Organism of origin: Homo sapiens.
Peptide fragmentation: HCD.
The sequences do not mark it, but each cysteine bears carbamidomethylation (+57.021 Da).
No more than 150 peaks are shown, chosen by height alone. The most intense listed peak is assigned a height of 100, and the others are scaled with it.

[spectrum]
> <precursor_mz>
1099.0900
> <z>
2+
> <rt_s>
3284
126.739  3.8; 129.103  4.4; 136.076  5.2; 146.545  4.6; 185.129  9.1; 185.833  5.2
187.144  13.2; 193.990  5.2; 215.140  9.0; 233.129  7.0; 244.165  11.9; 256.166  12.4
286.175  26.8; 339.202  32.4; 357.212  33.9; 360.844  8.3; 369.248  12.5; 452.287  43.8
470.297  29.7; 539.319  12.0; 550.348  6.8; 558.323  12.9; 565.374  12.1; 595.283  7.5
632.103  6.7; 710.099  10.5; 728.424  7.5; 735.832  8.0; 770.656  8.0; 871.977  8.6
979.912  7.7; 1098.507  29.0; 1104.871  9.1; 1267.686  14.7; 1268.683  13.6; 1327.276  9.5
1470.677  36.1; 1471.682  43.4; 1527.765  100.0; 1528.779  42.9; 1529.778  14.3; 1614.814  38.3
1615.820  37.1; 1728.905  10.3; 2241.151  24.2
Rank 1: TIAALLSPYSYSTTAVVTNPK
Posterior probability: 90%
Runners-up: -
Monoisotopic mass: 2196.1678 Da
Bond coverage: 9 of 20
Protein: Transthyretin (TTR, P02766)
Residues: 126-146
Species: Homo sapiens
Peak assignments: 129.103 [y1-18], 136.076 [immonium Y], 185.129 [int. IA], 187.144 [a2], 215.140 [b2], 244.165 [y2], 256.166 [int. IAA], 286.175 [b3], 339.202 [b4-18], 357.212 [b4], 369.248 [int. IAAL], 452.287 [b5-18], 470.297 [b5], 558.323 [y5], 565.374 [b6-18], 728.424 [y7], 1527.765 [y14], 1528.779 [y14 isotope], 1529.778 [y14 2nd isotope], 1614.814 [y15], 1615.820 [y15 isotope]